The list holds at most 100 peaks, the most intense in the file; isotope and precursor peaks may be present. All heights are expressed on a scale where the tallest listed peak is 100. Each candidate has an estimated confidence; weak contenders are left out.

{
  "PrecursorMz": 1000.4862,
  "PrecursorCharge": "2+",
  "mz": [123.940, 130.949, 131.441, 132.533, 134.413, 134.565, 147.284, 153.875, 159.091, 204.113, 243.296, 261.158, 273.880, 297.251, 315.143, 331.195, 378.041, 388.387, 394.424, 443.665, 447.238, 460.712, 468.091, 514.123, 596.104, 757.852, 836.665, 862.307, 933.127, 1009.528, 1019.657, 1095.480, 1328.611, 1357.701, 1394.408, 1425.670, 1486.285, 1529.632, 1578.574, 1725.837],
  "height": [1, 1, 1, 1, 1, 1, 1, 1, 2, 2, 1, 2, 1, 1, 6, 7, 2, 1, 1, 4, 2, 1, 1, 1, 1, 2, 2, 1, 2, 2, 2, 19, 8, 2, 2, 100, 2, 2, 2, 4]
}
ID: LFWQPPLEEGEEVDPSK
Reliability: probable, 90%
Modifications: none
Chemical formula: C92H134N20O30
Explained intensity: 65%
Cleavages seen: 5 of 16
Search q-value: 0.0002
Measured neutral mass: 1998.958 Da
Annotated peaks: imm. W = 159.091; b2 = 261.158; internal-WQ = 315.143; y3 = 331.195; b3 = 447.238; y12 = 1328.611; y13 = 1425.670

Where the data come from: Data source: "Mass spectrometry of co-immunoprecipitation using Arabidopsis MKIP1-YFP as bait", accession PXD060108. Origin (species): Arabidopsis thaliana. Recorded for this sample: strain: Col-0; extract: anti-YFP co-immunoprecipitate. The proteins had been digested by trypsin. Instrument = Q Exactive. Peaks come from MaxQuant's processed lists, in which most multiply charged fragments are given as 1+.